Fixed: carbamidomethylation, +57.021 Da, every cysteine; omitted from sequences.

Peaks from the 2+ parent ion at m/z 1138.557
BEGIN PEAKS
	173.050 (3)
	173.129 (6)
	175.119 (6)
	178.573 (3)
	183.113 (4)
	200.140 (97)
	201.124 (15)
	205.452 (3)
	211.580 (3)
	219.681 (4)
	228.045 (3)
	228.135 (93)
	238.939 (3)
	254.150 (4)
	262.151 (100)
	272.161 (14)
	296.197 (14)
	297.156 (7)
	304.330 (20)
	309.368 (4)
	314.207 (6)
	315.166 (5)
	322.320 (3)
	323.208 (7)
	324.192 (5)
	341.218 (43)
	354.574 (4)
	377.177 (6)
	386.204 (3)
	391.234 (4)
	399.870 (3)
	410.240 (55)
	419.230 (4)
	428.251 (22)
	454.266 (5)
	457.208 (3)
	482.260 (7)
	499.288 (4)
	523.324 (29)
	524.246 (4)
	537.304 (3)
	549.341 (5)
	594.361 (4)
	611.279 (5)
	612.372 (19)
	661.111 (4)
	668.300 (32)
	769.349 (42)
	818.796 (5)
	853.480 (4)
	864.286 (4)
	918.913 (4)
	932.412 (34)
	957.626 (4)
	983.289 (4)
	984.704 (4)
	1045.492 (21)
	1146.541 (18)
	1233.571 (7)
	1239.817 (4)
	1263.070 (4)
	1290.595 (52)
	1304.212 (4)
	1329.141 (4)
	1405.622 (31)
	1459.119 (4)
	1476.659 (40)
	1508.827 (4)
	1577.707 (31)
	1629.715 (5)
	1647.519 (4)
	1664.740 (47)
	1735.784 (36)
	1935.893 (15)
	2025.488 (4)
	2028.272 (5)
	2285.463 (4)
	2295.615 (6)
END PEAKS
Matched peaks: no assignments
Ranked matches: not identified
Precursor neutral mass: 2275.099 Da

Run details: Peptides were generated by digestion with trypsin. Tandem mass spectra were obtained on Q Exactive.